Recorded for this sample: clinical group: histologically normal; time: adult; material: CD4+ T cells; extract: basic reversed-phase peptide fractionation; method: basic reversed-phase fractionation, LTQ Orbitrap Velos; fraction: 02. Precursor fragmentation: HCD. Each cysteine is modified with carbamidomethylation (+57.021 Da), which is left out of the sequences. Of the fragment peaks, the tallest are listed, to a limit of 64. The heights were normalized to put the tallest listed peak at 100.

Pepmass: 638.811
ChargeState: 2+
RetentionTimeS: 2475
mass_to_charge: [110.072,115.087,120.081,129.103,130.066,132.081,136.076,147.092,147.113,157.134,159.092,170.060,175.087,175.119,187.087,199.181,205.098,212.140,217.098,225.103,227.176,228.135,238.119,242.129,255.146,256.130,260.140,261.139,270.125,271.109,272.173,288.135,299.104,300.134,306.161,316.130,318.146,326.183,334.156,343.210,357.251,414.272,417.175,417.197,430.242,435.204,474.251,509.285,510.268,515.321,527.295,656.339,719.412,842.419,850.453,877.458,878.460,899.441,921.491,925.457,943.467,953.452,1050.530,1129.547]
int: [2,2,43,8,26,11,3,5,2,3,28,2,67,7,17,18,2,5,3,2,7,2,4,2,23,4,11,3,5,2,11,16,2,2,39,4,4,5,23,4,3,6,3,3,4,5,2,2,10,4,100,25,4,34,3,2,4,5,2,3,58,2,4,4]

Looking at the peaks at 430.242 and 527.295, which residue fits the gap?
gap=97.053; residue=proline (P); residue mass=97.053

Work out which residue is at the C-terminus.
The residue is arginine (R).

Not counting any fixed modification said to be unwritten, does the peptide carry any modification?
None to report.

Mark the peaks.
* 175.119 = y1
* 272.173 = y2
* 343.210 = y3
* 430.242 = y4
* 527.295 = y5
* 656.339 = y6
* 842.419 = y7
* 943.467 = y8
* 1129.547 = y9
* 334.156 = b2
* 435.204 = b3
* 255.146 = y2-NH3
* 326.183 = y3-NH3
* 509.285 = y5-H2O
* 510.268 = y5-NH3
* 925.457 = y8-H2O
* 417.197 = b3-H2O
* 306.161 = a2
* 238.119 = internal PSA-H2O
* 256.130 = internal PSA
* 260.140 = internal WT-CO
* 270.125 = internal WT-H2O
* 288.135 = internal WT
* 316.130 = internal WE
* 417.175 = internal TWE
* 120.081 = immonium F
* 159.092 = immonium W

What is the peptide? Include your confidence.
1. FWTWEPSAPR, 99%

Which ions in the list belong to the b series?
b2 and b3.

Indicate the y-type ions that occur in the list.
y1, y2, y3, y4, y5, y6, y7, y8 and y9.